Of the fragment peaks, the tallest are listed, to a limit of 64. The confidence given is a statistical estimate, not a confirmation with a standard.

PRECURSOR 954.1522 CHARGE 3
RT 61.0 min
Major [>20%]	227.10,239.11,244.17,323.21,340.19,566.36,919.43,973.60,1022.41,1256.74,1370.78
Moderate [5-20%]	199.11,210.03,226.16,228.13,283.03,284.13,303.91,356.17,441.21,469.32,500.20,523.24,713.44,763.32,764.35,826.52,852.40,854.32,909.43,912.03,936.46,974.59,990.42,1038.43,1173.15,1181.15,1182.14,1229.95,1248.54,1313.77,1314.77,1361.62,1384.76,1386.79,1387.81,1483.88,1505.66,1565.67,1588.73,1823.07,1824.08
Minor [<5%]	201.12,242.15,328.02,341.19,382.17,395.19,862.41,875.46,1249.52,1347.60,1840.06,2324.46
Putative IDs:
#1 THTC(cam)PPC(cam)P(ox)APELLGGPSVFLFPPKPK	25%
#2 THTC(cam)PP(ox)C(cam)PAPELLGGPSVFLFPPKPK	25%
#3 THTC(cam)P(ox)PC(cam)PAPELLGGPSVFLFPPKPK	25%
Observed mass: 2859.435 Da
Peaks accounted for (first sequence):
| m/z | ion |
|---|---|
| 199.11 | internal PE-CO |
| 226.16 | y2-H2O |
| 227.10 | internal PE |
| 228.13 | internal LGG |
| 239.11 | b2 |
| 244.17 | y2 |
| 323.21 | internal PPK |
| 340.19 | internal PEL |
| 469.32 | y4 |
| 500.20 | b4 |
| 566.36 | y5 |
| 713.44 | y6 |
| 826.52 | y7 |
| 854.32 | b7 |
| 912.03 | y17 2+ |
| 973.60 | y8 |
| 1038.43 | b9 |
| 1181.15 | y22 2+ |
| 1256.74 | y11 |
| 1313.77 | y12 |
| 1314.77 | y12 13C |
| 1370.78 | y13 |
| 1483.88 | y14 |
| 1823.07 | y17 |

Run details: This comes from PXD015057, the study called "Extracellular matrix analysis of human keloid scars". Biological source: Homo sapiens. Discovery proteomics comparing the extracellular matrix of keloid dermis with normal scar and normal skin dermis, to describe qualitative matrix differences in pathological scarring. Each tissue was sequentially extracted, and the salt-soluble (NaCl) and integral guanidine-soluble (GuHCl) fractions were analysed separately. enzyme=trypsin. Tandem mass spectra were obtained on Q Exactive.